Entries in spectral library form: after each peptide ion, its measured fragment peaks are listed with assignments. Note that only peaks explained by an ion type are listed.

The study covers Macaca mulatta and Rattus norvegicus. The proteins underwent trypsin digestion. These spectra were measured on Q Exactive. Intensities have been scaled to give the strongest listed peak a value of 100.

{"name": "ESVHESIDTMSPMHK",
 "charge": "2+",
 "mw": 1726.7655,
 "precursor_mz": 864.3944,
 "mz_array": [129.102, 130.086, 147.112, 199.071, 217.082, 239.113, 249.098, 266.162, 267.108, 284.171, 425.216, 435.197, 453.208, 494.254, 512.264, 564.240, 582.251, 599.296, 651.273, 669.282, 697.812, 706.815, 730.334, 764.352, 782.362, 791.335, 831.382, 855.380, 879.391, 897.392, 946.417, 980.439, 1041.488, 1059.488, 1111.472, 1128.521, 1129.486, 1146.527, 1198.510, 1216.517, 1257.552, 1275.571, 1412.630],
 "intensity_array": [53, 7, 20, 13, 7, 12, 8, 26, 29, 60, 25, 38, 56, 8, 72, 28, 49, 32, 17, 18, 12, 57, 7, 19, 14, 15, 51, 44, 14, 19, 43, 12, 13, 27, 18, 29, 29, 100, 18, 20, 25, 70, 19],
 "ion": ["y1-H2O", "y1-NH3", "y1", "b2-H2O", "b2", "int. HE-CO", "int. HE-H2O", "y2-H2O", "int. HE", "y2", "a4", "b4-H2O", "b4", "y4-H2O", "y4", "b5-H2O", "b5", "y5", "b6-H2O", "b6", "y12-H2O++", "y12++", "y6", "b7-H2O", "b7", "b14++", "y7", "parent-H2O++", "b8-H2O", "b8", "y8", "b9-H2O", "y9-H2O", "y9", "b10-H2O", "y10-H2O", "b10", "y10", "b11-H2O", "b11", "y11-H2O", "y11", "y12"]}
Posterior probability: 90%